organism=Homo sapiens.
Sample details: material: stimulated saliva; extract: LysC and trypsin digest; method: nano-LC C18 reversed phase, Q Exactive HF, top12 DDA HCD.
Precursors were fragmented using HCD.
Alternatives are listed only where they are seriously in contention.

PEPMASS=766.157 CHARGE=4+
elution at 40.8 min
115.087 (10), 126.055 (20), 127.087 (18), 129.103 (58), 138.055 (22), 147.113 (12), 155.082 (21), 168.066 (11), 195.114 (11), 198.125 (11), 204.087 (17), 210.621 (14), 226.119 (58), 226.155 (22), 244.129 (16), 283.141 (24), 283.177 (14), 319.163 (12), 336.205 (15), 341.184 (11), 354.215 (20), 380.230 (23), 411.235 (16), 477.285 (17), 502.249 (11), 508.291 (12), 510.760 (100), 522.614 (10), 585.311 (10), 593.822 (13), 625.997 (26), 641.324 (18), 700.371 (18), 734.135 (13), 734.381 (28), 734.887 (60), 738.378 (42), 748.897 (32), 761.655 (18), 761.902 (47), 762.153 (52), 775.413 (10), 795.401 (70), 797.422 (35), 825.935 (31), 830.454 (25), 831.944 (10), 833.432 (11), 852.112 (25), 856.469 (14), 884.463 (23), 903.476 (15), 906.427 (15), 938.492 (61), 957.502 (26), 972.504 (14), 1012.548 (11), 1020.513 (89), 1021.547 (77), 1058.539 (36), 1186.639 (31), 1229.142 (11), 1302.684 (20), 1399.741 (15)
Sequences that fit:
  KPQGPPPQGGNKPQGPPPPGKPQGPPPQGDK	95%
Chemical formula: C136H213N41O40 | Bonds covered: 21 of 30 | Precursor neutral mass: 3060.599 Da | Residues whose order the peaks leave open: P7-Q8, G9-N11, P13-Q14, P19-G20, P22-Q23, P26-Q28, G29-D30
Assignments:
115.087 (10) [?], 126.055 (20) [?], 127.087 (18) [GP-CO internal], 129.103 (58) [y1-H2O], 138.055 (22) [?], 147.113 (12) [y1], 155.082 (21) [GP internal], 168.066 (11) [?], 195.114 (11) [PP internal], 198.125 (11) [PQ-CO internal], 204.087 (17) [?], 210.621 (14) [?], 226.119 (58) [PQ internal], 226.155 (22) [b2], 244.129 (16) [y2-H2O], 283.141 (24) [PQG internal], 283.177 (14) [PGK internal], 319.163 (12) [y3], 336.205 (15) [b3-H2O], 341.184 (11) [?], 354.215 (20) [b3], 380.230 (23) [PPGK internal], 411.235 (16) [b4], 477.285 (17) [PPPGK internal], 502.249 (11) [y10-NH3 2+], 508.291 (12) [b5], 510.760 (100) [y10 2+], 522.614 (10) [b16 3+], 585.311 (10) [b12-NH3 2+], 593.822 (13) [b12 2+], 625.997 (26) [y19 3+], 641.324 (18) [y6], 700.371 (18) [y14 2+], 734.135 (13) [y30 4+], 734.381 (28) [y30 4+ 13C], 734.887 (60) [b15 2+], 738.378 (42) [y7], 748.897 (32) [y15 2+], 761.655 (18) [parent-H2O 4+], 761.902 (47) [parent-NH3 4+], 762.153 (52) [parent-NH3 4+ 13C], 775.413 (10) [b24 3+], 795.401 (70) [y8], 797.422 (35) [y16 2+], 825.935 (31) [y17 2+], 830.454 (25) [b8], 831.944 (10) [b17 2+], 833.432 (11) [?], 852.112 (25) [y26 3+], 856.469 (14) [?], 884.463 (23) [y27 3+], 903.476 (15) [y28 3+], 906.427 (15) [y9-NH3], 938.492 (61) [y19 2+], 957.502 (26) [b20 2+], 972.504 (14) [b30 3+], 1012.548 (11) [b21-H2O 2+], 1020.513 (89) [y10], 1021.547 (77) [b21 2+], 1058.539 (36) [b11], 1186.639 (31) [b12], 1229.142 (11) [y25 2+], 1302.684 (20) [y13], 1399.741 (15) [y14]